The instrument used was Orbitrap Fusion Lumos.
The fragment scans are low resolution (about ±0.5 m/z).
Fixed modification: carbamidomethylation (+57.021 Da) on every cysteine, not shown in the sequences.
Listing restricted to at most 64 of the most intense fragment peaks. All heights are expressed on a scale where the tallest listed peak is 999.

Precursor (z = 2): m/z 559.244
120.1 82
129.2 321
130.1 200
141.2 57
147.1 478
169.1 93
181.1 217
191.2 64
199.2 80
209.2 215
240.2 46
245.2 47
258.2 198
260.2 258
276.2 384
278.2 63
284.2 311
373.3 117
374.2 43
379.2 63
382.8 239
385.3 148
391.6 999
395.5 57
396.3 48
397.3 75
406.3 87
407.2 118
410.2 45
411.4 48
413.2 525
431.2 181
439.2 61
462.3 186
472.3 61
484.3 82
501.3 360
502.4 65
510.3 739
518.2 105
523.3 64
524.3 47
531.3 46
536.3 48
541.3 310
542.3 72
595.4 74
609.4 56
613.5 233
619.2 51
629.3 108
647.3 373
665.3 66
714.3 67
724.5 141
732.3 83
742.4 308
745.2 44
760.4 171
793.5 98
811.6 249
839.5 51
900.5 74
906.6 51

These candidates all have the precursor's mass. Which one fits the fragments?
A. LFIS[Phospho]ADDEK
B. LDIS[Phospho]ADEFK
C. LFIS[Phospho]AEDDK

The peptide is LFIS[Phospho]ADDEK (A).

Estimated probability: 0.99
Peak annotations: 120.1 (F immonium); 129.2 (y1-H2O); 147.1 (y1); 258.2 (y2-H2O); 276.2 (y2); 510.3 (p-H3PO4(2+)); 523.3 (b4-H2O); 541.3 (b4); 542.3 (b4 isotope); 629.3 (b6-H3PO4); 839.5 (y7-H2O); 906.6 (y8-H3PO4)